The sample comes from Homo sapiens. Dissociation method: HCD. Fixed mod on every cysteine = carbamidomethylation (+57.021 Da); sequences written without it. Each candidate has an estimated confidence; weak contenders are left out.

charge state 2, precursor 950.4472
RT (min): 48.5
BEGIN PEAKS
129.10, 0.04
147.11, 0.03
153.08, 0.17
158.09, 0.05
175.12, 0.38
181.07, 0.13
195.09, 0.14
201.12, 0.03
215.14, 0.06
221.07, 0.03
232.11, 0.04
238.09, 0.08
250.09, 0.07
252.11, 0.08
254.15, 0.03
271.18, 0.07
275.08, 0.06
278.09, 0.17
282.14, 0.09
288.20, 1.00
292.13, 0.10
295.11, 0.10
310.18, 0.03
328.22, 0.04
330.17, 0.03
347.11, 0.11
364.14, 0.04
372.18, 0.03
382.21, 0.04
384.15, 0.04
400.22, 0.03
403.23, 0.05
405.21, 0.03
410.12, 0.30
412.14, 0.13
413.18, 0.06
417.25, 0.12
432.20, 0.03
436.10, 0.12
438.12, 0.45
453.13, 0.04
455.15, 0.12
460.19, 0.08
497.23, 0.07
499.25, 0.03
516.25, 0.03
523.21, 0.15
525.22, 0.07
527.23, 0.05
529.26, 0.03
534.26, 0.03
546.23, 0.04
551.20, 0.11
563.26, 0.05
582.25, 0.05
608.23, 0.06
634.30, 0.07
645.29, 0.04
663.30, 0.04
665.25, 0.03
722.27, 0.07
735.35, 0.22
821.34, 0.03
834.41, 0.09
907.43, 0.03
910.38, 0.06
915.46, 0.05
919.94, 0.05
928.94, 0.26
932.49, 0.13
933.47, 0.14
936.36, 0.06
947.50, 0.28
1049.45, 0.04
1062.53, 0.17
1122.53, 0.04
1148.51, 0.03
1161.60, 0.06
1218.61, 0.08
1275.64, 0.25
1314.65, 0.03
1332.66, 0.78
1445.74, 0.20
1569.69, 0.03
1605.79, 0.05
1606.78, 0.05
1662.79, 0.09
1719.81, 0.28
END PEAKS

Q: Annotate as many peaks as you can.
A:
- a1, 153.08
- y1-NH3, 158.09
- y1, 175.12
- b1, 181.07
- int VT, 201.12
- b2, 238.09
- y2-NH3, 271.18
- int GGC, 275.08
- y2, 288.20
- b3, 295.11
- y3, 403.23
- b4, 455.15
- y4-NH3, 546.23
- y4, 563.26
- y5, 634.30
- y6, 735.35
- y7, 834.41
- y8, 947.50
- y9, 1062.53
- y10, 1161.60
- y11, 1218.61
- y12, 1275.64
- y13-H2O, 1314.65
- y13, 1332.66
- y14, 1445.74
- y16, 1662.79
- y17, 1719.81

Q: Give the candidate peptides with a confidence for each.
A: {"(+43.01)-HGGCIGGGVDLVTACDIR": "99%"}

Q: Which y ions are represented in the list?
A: y1, y2, y3, y4, y5, y6, y7, y8, y9, y10, y11, y12, y13, y14, y16 and y17.

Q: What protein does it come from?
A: Delta(3,5)-Delta(2,4)-dienoyl-CoA isomerase, mitochondrial (ECH1, Q13011), residues 168 to 185.